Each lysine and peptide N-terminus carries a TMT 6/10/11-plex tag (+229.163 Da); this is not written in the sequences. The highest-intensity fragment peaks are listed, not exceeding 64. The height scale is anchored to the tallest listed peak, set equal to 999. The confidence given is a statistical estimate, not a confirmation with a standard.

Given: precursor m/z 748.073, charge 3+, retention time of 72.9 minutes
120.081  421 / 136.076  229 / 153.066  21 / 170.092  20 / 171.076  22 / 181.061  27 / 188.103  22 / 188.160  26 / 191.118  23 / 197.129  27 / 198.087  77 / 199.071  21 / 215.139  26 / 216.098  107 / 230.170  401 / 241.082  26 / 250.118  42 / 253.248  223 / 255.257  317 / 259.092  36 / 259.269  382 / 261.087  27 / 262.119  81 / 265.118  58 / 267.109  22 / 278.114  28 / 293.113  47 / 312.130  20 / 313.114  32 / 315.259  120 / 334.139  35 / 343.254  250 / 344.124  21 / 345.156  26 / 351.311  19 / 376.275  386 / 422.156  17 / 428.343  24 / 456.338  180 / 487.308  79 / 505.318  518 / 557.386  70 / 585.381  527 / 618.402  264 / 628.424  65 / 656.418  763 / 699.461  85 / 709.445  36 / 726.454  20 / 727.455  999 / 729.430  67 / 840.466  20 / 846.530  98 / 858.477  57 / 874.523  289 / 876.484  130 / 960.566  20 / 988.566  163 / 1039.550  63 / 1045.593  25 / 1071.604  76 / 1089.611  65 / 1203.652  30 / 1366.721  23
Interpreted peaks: 376.28: y1, 505.32: y2, 618.40: y3, 876.48: y5, 1039.55: y6, 343.25: b1, 456.34: b2, 585.38: b3, 656.42: b4, 727.46: b5, 874.52: b6, 988.57: b7, 1089.61: b8, 1203.65: b9, 1366.72: b10, 487.31: y2-H2O, 729.43: y4-H2O, 858.48: y5-H2O, 709.45: b5-H2O, 1071.60: b8-H2O, 315.26: a1, 428.34: a2, 557.39: a3, 628.42: a4, 699.46: a5, 846.53: a6, 960.57: a7, 188.10: NT-CO internal, 198.09: NT-H2O internal, 216.10: NT internal, 241.08: EE-H2O internal, 250.12: NY-CO internal, 259.09: EE internal, 262.12: FN internal, 265.12: YE-CO internal, 278.11: NY internal, 293.11: YE internal, 422.16: YEE internal, 120.08: imm. F, 136.08: imm. Y, 230.17: cleaved tag
Suggested sequence: ILEAAFNTNYEEIEK
ID confidence: near certain, 99%
Modified residues: only the fixed ones
Calculated mass: 2241.1935 Da
Bonds covered: 13 of 14
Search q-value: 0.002
Precursor neutral mass: 2241.197 Da
Order taken from the database: none

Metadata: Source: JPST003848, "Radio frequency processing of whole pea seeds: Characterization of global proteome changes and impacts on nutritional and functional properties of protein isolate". The origin of the sample is Lathyrus oleraceus subsp. oleraceus. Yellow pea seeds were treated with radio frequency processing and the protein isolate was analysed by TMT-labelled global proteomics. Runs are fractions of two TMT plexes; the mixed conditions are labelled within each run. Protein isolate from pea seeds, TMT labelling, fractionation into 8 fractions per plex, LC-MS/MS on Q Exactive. Proteolysis: trypsin. MS/MS acquired on Q Exactive.